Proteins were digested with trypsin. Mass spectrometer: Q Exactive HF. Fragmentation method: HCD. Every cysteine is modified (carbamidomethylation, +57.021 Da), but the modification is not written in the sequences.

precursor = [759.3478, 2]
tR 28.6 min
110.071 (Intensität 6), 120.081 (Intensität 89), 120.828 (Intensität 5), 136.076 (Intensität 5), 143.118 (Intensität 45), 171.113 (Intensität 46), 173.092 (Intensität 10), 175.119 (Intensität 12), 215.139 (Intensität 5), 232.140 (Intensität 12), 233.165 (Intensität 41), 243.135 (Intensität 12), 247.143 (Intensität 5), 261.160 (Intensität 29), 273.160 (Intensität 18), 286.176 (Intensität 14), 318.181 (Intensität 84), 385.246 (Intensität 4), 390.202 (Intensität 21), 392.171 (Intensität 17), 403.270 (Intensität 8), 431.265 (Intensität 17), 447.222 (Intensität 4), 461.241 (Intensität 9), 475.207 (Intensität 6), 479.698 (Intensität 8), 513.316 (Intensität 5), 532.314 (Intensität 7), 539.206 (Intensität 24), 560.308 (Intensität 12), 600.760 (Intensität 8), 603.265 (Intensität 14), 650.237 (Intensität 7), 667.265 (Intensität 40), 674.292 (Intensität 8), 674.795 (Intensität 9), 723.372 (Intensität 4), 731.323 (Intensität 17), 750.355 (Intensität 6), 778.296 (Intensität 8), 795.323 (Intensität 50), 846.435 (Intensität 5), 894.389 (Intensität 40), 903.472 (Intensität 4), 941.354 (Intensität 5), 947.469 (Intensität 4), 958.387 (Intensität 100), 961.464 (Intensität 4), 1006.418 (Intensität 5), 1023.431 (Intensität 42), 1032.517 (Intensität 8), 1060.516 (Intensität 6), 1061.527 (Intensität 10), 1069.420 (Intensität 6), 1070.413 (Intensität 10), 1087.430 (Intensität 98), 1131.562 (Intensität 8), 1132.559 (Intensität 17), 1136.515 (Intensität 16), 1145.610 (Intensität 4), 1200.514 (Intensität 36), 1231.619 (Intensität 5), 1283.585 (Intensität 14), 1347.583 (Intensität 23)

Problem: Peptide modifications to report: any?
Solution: Yes, this peptide has oxidation on M9.

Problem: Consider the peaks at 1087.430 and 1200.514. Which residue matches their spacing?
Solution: The residue mass of leucine or isoleucine (L/I) is 113.084, which matches the gap of 113.084.

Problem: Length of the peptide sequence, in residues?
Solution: Length: 12 residues.

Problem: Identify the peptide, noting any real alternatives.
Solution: AVFLEYQQM[+15.9949]CGR, probability 0.99

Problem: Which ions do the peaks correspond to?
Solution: 175.12 = y1, 232.14 = y2, 392.17 = y3, 539.21 = y4, 667.27 = y5, 795.32 = y6, 958.39 = y7, 479.70 = y7^2, 1087.43 = y8, 1200.51 = y9, 600.76 = y9^2, 1347.58 = y10, 674.29 = y10^2, 171.11 = b2, 318.18 = b3, 431.27 = b4, 560.31 = b5, 723.37 = b6, 475.21 = y4-CH4SO, 603.27 = y5-CH4SO, 650.24 = y5-NH3, 731.32 = y6-CH4SO, 778.30 = y6-NH3, 894.39 = y7-CH4SO, 941.35 = y7-NH3, 1023.43 = y8-CH4SO, 1069.42 = y8-H2O, 1070.41 = y8-NH3, 1136.52 = y9-CH4SO, 1283.59 = y10-CH4SO, 143.12 = a2, 403.27 = a4, 532.31 = a5, 215.14 = int(LE-CO), 233.17 = int(FL-CO), 243.14 = int(LE), 247.14 = int(VF), 261.16 = int(FL), 390.20 = int(FLE), 120.08 = immonium F, 136.08 = immonium Y, 674.80 = y10^2 isotope

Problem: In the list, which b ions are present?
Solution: b2, b3, b4, b5 and b6.